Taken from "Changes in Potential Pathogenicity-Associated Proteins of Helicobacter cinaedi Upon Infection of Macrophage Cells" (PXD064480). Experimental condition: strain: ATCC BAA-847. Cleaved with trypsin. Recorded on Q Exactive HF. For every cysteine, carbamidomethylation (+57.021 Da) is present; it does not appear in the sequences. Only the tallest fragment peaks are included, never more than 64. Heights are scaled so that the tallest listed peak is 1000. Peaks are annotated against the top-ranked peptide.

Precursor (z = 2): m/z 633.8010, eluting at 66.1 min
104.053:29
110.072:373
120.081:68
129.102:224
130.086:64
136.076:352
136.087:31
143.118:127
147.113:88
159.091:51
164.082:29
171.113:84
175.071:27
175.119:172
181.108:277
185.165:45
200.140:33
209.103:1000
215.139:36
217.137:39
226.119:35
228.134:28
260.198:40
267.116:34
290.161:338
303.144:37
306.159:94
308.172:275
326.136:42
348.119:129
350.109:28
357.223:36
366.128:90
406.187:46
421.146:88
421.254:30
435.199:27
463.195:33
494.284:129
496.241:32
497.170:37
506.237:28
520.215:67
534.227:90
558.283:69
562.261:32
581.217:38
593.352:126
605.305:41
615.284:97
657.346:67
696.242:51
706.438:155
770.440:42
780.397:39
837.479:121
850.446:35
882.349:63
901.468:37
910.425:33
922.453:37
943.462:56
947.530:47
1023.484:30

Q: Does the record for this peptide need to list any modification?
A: Yes, it has oxidation on M9.

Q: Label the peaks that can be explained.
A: 175.119 (y1), 558.283 (y4), 657.346 (y5), 770.440 (y6), 901.468 (y7), 366.128 (b3), 497.170 (b4), 357.223 (y3-CH4SO), 494.284 (y4-CH4SO), 593.352 (y5-CH4SO), 706.438 (y6-CH4SO), 837.479 (y7-CH4SO), 348.119 (b3-H2O), 175.071 (a2), 104.053 (Imm-M), 110.072 (Imm-H), 136.076 (Imm-Y)

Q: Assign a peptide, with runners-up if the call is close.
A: DSYMLVHVM(+15.99)R
Confidence in the match: 98%
Could also be: nothing close

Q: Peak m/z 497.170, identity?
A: At m/z 497.170 the ion is b4, which denotes the first 4 residues (DSYM), charge 1+.

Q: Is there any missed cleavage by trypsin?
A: Missed sites: 0.